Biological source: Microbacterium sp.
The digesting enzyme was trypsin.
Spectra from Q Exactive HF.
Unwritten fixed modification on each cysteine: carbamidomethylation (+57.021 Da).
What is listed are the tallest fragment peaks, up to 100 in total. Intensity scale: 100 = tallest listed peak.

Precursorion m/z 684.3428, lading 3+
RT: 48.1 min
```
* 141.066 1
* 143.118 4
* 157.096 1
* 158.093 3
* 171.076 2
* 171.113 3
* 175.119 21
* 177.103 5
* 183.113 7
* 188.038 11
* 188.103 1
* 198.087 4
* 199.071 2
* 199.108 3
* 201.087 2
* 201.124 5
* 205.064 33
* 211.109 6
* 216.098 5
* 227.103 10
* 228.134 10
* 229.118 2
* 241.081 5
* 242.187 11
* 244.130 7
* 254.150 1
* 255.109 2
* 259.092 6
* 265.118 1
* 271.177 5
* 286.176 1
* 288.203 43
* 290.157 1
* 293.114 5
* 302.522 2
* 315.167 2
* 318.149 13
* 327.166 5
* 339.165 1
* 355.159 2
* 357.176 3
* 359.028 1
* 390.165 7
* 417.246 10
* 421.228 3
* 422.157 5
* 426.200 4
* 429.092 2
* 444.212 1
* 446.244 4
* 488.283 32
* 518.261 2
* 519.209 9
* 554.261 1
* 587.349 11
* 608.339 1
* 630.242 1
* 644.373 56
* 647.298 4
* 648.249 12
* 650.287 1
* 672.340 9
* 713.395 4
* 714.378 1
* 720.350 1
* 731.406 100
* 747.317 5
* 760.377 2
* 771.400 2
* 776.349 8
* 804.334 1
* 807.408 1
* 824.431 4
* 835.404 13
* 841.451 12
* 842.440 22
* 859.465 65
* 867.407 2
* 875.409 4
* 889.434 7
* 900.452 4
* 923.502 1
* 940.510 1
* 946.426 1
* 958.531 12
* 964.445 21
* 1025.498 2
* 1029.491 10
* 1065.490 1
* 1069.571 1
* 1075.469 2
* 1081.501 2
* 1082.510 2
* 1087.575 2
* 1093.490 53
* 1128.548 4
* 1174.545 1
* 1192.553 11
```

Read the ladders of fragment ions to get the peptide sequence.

A neutral mass of 2050.007 Da follows from the precursor at m/z 684.3428 with charge 3+.

y series, C-terminal residue first, counted from water plus a proton (19.018):
y1 175.119: +156.101 = R
y2 288.203: +113.084 = L/I
y3 417.246: +129.043 = E
y4 488.283: +71.037 = A
y5 587.349: +99.066 = V
y6 644.373: +57.024 = G
y7 731.406: +87.033 = S
y8 859.465: +128.059 = Q
y9 958.531: +99.066 = V
y10 1087.575: +129.044 = E
Subtract the last y ion from the whole peptide (MH+): 963.44 = an unassigned stretch

b ions: N-terminus first, starting mass one proton (1.007):
b2 205.064: +204.057 = possibly G + M(+15.99)
b3 318.149: +113.085 = L/I
b4 446.244: +128.095 = K
b6 672.340: +226.096 = possibly E + P
b7 835.404: +163.064 = Y
b8 964.445: +129.041 = E
b9 1093.490: +129.045 = E
b10 1192.553: +99.063 = V

So far the sequence reads [204.057 Da]LK[226.096 Da]YEEVQSGVAELR, with masses in place of the unread parts. Mass does not tell L from I, so L stands for either.

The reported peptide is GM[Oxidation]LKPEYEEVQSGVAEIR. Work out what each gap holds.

204.057: GM[Oxidation], 204.057 by calculation
226.096: PE, 226.095 by calculation
Whole peptide: calculated 2050.004 Da, measured 2050.007.

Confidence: secure
Matched peaks: 141.07 b(2)-CH4SO, 143.12 internal VA-CO, 157.10 internal GV, 158.09 y(1)-NH3, 171.11 internal VA, 175.12 y(1), 188.10 internal QS-CO, 198.09 internal QS-H2O, 199.11 internal PE-CO, 201.09 internal AE, 201.12 internal EV-CO, 205.06 b(2), 211.11 internal EV-H2O, 216.10 internal QS, 227.10 internal PE, 228.13 internal VQ, 229.12 internal EV, 241.08 internal EE-H2O, 242.19 internal LK, 244.13 internal SGV, 254.15 b(3)-CH4SO, 259.09 internal EE, 265.12 internal EY-CO, 271.18 y(2)-NH3, 288.20 y(2), 290.16 a(3), 293.11 internal EY, 315.17 internal VQS, 318.15 b(3), 339.17 internal EVQ-H2O, 357.18 internal EVQ, 390.17 internal PEY, 417.25 y(3), 421.23 y(8)-H2O^2, 422.16 internal EYE, 444.21 internal EVQS, 446.24 b(4), 488.28 y(4), 518.26 internal KPEY, 519.21 internal PEYE, 587.35 y(5), 608.34 b(6)-CH4SO, 644.37 y(6), 648.25 internal PEYEE, 672.34 b(6), 713.40 y(7)-H2O, 714.38 y(7)-NH3, 731.41 y(7), 747.32 internal PEYEEV, 771.40 b(7)-CH4SO, 807.41 a(7), 835.40 b(7), 841.45 y(8)-H2O, 842.44 y(8)-NH3, 859.47 y(8), 900.45 b(8)-CH4SO, 946.43 b(8)-H2O, 958.53 y(9), 964.45 b(8), 1029.49 b(9)-CH4SO, 1065.49 a(9), 1069.57 y(10)-H2O, 1075.47 b(9)-H2O, 1087.58 y(10), 1093.49 b(9), 1174.55 b(10)-H2O, 1192.55 b(10)